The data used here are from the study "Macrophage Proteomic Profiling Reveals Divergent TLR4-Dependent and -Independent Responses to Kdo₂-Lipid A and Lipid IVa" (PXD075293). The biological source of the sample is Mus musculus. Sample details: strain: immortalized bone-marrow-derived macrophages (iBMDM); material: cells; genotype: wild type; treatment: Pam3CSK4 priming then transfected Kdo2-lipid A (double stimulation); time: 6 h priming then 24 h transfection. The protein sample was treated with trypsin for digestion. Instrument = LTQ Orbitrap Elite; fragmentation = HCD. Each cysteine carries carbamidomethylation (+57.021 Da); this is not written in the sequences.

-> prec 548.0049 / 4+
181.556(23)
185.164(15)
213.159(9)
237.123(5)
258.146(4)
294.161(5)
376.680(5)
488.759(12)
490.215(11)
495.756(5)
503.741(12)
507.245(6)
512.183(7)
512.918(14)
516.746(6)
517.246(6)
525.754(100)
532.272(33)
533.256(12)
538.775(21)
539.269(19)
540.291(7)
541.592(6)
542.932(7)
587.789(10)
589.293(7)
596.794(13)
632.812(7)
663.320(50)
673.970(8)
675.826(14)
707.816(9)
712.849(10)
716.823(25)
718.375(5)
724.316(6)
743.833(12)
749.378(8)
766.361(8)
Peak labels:
749.378  y6
488.759  y9++ +GAV
532.272  y10++ +S
596.794  y11++ +E
675.826  y13++ +SA
587.789  y11-H2O++
490.215  b10-H2O++
Best candidate: GIGHEESESAESGAVETTKDR (0.90)
Modifications: none; Elemental formula: C87H141N27O39; Explained intensity: 19%; Bond coverage: 5 of 20; Order not shown by the fragments: G1-E8, S9-A10, G13-V15, E16-R21